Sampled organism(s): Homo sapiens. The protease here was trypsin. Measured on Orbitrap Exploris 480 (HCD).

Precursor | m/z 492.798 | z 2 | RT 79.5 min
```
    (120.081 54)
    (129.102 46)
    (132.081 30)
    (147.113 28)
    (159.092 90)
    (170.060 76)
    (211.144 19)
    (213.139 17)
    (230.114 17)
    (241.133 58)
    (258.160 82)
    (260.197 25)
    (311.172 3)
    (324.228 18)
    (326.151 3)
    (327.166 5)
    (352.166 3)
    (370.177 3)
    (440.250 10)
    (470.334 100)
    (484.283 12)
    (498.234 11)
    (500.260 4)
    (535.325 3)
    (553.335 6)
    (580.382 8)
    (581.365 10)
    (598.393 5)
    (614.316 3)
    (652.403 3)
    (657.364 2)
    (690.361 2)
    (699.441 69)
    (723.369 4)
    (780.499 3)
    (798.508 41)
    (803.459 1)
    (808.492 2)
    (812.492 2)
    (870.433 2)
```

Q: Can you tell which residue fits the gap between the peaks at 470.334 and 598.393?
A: The step is 128.059; glutamine (Q) has residue mass 128.059 and matches it.

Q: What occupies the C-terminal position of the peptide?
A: K, lysine.

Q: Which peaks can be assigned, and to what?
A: {"y1": 147.113, "y2": 260.197, "y4": 470.334, "y5": 598.393, "y6": 699.441, "y7": 798.508, "y1-H2O": 129.102, "y5-NH3": 581.365, "y7-H2O": 780.499, "b4-NH3": 498.234, "a2": 258.160, "parent-NH3(2+)": 484.283, "int(PL)": 211.144, "int(TQ)": 230.114, "int(PLL)": 324.228, "int(TQP)": 327.166, "int(TQPL)": 440.250, "imm(W)": 159.092}

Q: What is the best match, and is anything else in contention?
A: WVTQPLLK
Match confidence: very high, 99%

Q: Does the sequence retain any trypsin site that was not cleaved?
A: There are none.